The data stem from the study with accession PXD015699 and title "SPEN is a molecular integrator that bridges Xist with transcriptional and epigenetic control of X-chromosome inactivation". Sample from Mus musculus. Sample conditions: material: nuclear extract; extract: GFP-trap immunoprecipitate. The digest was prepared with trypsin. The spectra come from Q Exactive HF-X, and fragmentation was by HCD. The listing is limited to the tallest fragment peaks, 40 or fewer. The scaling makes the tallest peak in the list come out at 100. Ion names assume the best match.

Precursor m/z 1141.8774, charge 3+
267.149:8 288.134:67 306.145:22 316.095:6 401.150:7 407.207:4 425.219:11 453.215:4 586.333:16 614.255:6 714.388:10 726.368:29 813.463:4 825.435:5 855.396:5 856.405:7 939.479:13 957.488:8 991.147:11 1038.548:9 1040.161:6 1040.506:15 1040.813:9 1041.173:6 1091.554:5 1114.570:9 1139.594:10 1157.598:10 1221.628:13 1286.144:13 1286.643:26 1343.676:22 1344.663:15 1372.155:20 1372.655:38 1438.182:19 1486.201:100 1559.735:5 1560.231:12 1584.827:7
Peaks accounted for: y6 (726.368), y7 (825.435), y8 (939.479), y9 (1038.548), y10 (1139.594), y11 (1286.643), y12 (1343.676), y15 (1584.827), y22++ (1157.598), y24++ (1221.628), y25++ (1286.144), y27++ (1372.155), y29++ (1486.201), y30++ (1559.735), y30+++ (1040.161), b3 (306.145), b4 (453.215), b3-H2O (288.134), a4 (425.219), int. PMGD (401.150), y27++ 13C (1372.655), y30++ 13C (1560.231)
Top candidate: GTFFPMGDEGASSQVGRDAGIGFTVNVPWNGPR
Confidence in the match: good
Also possible: nothing close
Mods: none; Elemental formula: C151H223N43O47S; Theoretical neutral mass: 3422.6102 Da; Matched intensity: 73%; Bond coverage: 14 of 32; Protein's organism: Mus musculus; Observed mass: 3422.610 Da